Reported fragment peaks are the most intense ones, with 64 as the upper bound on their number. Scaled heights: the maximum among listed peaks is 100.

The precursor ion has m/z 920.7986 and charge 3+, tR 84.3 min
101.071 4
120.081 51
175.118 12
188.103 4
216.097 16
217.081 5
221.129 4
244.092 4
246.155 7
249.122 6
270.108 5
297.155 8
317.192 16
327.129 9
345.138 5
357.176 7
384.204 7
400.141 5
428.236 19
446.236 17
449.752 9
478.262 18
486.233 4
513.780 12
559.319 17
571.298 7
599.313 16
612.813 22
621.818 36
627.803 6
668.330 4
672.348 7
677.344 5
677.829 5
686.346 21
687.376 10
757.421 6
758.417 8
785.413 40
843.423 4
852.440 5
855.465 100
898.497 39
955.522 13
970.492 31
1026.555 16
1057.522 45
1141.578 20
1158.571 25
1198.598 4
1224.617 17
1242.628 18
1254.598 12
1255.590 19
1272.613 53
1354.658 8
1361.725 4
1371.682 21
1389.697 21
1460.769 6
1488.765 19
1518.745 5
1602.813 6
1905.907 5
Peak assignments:
175.118,y1 +R
246.155,y2 +A
317.192,y3 +A
446.236,y4 +E
559.319,y5 +L
687.376,y6 +Q
758.417,y7 +A
855.465,y8 +P
428.236,y8++
970.492,y9 +D
1057.522,y10 +S
1158.571,y11 +T
1272.613,y12 +N
1371.682,y13 +V
1518.745,y14 +F
486.233,b4
599.313,b5 +L
686.346,b6 +S
785.413,b7 +V
898.497,b8 +L
449.752,b8++
955.522,b9 +G
478.262,b9++
1026.555,b10 +A
513.780,b10++
1141.578,b11 +D
571.298,b11++
1242.628,b12 +T
621.818,b12++
1389.697,b13 +F
1488.765,b14 +V
1602.813,b15 +N
1905.907,b18 +TSD
1254.598,y12-H2O
1255.590,y12-NH3
627.803,y12-H2O++
1354.658,y13-NH3
677.344,y13-H2O++
677.829,y13-NH3++
668.330,b6-H2O
384.204,b7-H2O++
1224.617,b12-H2O
612.813,b12-H2O++
843.423,b16-H2O++
757.421,a7
1460.769,a14
188.103,int NT-CO
216.097,int NT
217.081,int DT
221.129,int TF-CO
244.092,int GAD
249.122,int TF
297.155,int PAQ
345.138,int GADT
357.176,int LGAD
101.071,imm(Q)
120.081,imm(F)
Ranking:
1. REEALSVLGADTFVNTSDPAQLEAAR (confidence 99%)
Chemical formula: C117H190N34O43
Mass error: +0.5 ppm

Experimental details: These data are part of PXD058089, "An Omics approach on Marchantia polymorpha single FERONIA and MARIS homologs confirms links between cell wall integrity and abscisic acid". Taxon: Marchantia polymorpha. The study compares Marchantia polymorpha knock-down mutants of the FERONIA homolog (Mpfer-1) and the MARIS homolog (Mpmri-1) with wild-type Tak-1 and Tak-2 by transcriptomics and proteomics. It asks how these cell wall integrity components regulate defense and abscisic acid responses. Recorded for this sample: run type: fraction series; material: thallus with rhizoids; pooled conditions: Tak-1, Tak-2, Mpfer-1, Mpmri-1; extract: strong cation exchange fractionation; fraction: SCX fraction 8. Protease for the digest: trypsin. How were the spectra acquired? On Q Exactive Plus, using HCD.